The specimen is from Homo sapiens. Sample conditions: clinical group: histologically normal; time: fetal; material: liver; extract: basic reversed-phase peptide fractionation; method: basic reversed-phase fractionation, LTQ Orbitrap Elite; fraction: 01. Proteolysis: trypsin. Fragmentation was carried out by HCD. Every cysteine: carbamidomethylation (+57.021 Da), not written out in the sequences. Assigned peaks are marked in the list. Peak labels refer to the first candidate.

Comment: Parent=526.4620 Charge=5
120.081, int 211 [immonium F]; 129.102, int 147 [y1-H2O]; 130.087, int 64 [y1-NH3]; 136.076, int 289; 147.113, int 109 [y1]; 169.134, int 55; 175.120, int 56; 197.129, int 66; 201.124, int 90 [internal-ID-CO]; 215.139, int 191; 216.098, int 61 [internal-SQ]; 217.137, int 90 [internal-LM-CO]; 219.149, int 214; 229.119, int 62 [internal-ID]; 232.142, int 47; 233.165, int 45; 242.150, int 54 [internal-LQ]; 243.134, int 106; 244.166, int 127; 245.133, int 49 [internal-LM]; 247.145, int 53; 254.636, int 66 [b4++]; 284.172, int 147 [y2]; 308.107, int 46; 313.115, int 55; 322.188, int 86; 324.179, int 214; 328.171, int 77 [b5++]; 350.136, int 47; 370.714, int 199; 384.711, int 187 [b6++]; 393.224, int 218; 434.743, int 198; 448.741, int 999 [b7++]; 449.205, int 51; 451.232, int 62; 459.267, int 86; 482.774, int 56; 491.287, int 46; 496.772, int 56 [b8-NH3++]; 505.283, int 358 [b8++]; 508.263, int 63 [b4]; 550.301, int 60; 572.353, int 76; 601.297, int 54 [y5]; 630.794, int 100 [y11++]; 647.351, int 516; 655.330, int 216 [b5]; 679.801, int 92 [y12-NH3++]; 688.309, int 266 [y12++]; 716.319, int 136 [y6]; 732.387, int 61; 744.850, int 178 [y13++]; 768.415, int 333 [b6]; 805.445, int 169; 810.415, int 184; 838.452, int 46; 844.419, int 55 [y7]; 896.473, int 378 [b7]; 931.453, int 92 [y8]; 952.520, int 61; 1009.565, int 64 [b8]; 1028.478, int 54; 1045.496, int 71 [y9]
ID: HRVDFLQLMIDSQNSKDSETHK [confident, 99%]
Theoretical neutral mass: 2627.2762 Da
Mass error: -1.0 ppm
Measured neutral mass: 2627.274 Da